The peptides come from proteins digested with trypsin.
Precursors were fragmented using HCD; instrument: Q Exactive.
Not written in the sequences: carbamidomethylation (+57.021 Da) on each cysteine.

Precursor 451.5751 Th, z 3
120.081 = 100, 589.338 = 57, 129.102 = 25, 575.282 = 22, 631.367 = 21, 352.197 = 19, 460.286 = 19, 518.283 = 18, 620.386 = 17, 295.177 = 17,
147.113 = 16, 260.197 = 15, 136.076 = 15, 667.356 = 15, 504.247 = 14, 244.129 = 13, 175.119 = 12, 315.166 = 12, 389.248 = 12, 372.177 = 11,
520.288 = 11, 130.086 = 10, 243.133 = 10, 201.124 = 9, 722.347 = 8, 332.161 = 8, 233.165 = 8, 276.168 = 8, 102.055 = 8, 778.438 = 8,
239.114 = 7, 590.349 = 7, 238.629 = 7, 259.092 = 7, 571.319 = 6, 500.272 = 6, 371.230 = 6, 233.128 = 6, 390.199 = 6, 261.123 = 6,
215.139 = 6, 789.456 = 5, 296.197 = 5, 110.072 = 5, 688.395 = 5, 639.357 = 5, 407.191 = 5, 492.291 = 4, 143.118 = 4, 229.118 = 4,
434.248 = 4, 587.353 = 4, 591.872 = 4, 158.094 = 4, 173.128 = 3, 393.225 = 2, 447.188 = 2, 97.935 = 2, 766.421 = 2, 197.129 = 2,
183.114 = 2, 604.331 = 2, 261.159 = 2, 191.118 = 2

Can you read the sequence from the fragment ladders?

Neutral precursor mass: 1351.703 Da, from m/z 451.5751 at charge 3+.

y-ion ladder, read starting at the C-terminus, from H2O plus a proton (19.018):
y1 147.113: +128.095 = K
y2 260.197: +113.084 = L/I
y4 518.283: +258.086 = tentatively E + E
y5 631.367: +113.084 = L/I
y6 778.438: +147.071 = F
Final y -> MH+: 574.27 = a gap, not read here

We read the b series from the N-terminus, starting from a proton (1.007):
b2 244.129: +243.122 = a gap consistent with D + K, or R + S
b4 504.247: +260.118 = a gap consistent with L/I + M(+15.99), or P + Y
b5 575.282: +71.035 = A
b6 722.347: +147.065 = F

So far the sequence reads <243.122><260.118>AFL<258.086>LK, with masses in place of the unread parts. I and L are not distinguished.

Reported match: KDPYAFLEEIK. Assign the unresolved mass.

KD weighs 243.122, for the gap of 243.122.
PY weighs 260.116, for the gap of 260.118.
EE weighs 258.085, for the gap of 258.086.
Total: 1351.702 Da calculated, 1351.703 Da from the precursor.

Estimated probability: 99%
Fragment matches:
- 147.11: y1
- 260.20: y2
- 518.28: y4
- 631.37: y5
- 778.44: y6
- 244.13: b2
- 504.25: b4
- 575.28: b5
- 722.35: b6
- 129.10: y1-H2O
- 130.09: y1-NH3
- 371.23: y3-H2O
- 500.27: y4-H2O
- 332.16: int PYA
- 372.18: int LEE
- 447.19: int DPYA
- 102.06: E immonium
- 120.08: F immonium
- 136.08: Y immonium